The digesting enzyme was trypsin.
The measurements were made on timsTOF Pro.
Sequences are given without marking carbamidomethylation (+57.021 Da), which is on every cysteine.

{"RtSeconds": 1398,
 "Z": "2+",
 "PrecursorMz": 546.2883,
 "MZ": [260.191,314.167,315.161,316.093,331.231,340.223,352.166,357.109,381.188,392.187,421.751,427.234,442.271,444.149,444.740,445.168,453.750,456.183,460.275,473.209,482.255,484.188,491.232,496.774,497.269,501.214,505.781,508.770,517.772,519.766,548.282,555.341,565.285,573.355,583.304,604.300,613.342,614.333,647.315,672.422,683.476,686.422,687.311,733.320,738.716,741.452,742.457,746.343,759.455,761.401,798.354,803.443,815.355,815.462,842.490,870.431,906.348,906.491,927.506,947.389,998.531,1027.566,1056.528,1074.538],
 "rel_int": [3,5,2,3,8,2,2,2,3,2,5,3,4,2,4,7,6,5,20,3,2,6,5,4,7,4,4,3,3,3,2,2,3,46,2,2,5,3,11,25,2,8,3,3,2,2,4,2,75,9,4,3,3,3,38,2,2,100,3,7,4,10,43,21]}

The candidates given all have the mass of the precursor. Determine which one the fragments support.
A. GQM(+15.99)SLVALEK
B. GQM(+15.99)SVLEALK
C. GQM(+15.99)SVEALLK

Candidate B. The counts of b and y ions that match are 6 for A, 8 for B and 6 for C.

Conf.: 99%
Labelled peaks: 906.491 y8 | 759.455 y7 | 573.355 y5 | 842.490 y8-CH4SO | 672.422 y6 | 460.275 y4 | 331.231 y3 | 453.750 y8++ | 421.751 y8-CH4SO++ | 314.167 int. LEA | 444.740 y8-H2O++ | 501.214 b5-H2O | 517.772 y9++ | 316.093 b3-NH3 | 508.770 y9-H2O++ | 815.355 b8-NH3 | 260.191 y2 | 741.452 y7-H2O | 555.341 y5-H2O